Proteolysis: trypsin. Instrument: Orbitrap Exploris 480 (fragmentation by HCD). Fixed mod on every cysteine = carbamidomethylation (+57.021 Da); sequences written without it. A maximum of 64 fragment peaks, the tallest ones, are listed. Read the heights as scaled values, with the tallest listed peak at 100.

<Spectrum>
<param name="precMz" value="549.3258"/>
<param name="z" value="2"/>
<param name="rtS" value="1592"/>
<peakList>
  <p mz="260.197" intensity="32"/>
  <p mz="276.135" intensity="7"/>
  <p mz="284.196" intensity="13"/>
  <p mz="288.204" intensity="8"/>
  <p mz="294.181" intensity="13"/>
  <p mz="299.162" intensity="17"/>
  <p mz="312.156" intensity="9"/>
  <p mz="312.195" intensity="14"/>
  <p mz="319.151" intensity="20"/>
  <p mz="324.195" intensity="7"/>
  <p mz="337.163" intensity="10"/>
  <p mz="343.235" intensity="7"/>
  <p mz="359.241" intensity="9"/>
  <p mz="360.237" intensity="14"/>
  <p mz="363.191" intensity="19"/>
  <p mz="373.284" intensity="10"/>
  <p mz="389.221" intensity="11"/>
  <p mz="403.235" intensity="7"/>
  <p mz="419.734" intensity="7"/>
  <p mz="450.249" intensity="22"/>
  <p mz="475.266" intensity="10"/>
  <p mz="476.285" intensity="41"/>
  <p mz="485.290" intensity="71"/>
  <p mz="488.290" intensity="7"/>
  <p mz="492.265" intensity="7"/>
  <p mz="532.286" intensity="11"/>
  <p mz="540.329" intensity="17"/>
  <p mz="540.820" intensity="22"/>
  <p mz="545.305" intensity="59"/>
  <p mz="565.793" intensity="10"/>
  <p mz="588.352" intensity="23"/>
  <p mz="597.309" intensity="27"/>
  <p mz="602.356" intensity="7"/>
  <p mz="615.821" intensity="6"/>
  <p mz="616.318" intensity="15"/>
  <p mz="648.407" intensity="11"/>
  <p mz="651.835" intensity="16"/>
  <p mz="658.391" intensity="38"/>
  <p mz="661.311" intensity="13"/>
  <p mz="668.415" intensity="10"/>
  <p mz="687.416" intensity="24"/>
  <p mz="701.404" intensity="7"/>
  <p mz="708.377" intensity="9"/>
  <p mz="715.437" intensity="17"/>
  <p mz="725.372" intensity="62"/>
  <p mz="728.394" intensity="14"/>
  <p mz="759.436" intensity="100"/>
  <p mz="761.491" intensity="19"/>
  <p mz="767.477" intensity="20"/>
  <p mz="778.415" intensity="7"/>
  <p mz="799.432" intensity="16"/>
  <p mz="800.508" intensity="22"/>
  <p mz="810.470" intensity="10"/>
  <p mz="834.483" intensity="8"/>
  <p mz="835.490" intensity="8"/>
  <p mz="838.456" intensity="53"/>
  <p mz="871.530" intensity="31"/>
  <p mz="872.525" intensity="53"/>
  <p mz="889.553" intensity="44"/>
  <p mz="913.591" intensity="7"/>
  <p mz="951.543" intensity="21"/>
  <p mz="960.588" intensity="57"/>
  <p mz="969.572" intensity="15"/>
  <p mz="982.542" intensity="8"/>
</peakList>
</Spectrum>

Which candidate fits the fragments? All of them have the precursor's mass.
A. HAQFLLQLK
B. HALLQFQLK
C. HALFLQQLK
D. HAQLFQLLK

Option D. Looking at matched b and y ions, we get 10 for A, 6 for B, 6 for C and 15 for D.

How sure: 0.99
Annotated peaks: b6 at 725.372 | y8 at 960.588 | y7-17 at 872.525 | b7 at 838.456 | y7 at 889.553 | y2 at 260.197 | b5 at 597.309 | b4 at 450.249 | prec-17^2 at 540.820 | b8 at 951.543 | b3-18 at 319.151 | b6^2 at 363.191 | y6 at 761.491 | b5^2 at 299.162 | prec-18^2 at 540.329 | y5 at 648.407 | int. QLF at 389.221 | b3 at 337.163 | y3 at 373.284 | b7^2 at 419.734 | int. FQ at 276.135